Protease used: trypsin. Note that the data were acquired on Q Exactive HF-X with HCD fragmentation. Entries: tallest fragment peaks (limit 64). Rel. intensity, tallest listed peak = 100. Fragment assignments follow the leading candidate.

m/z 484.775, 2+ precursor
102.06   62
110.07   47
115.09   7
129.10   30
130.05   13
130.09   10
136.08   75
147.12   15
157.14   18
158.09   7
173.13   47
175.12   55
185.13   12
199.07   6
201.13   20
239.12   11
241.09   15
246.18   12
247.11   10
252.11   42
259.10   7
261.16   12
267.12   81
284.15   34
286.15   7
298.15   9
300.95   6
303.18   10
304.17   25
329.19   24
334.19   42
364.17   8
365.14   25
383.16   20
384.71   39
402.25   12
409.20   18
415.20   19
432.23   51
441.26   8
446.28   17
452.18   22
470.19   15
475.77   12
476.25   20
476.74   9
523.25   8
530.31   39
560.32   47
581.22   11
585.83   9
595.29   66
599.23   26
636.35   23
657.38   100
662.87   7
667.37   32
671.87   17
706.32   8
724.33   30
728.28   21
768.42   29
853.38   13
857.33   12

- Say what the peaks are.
  y1+ +R (175.12), y2+ +Q (303.18), y3+ +V (402.25), y4+ +Q (530.31), y5+ +H (667.37), y5++ (334.19), y6+ +T (768.42), y6++ (384.71), y7++ +L (441.26), b2+ +SL (201.13), y1-NH3+ (158.09), y2-NH3+ (286.15), a2+ (173.13), precursor-H2O++ (475.77), Imm-H (110.07)

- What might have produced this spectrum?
  SLTHQVQR (confident)

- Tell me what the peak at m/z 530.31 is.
  What appears at m/z 530.31 is y4+, namely the last 4 residues (QVQR), charge 1+.

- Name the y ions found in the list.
  y1, y2, y3, y4, y5, y6 and y7.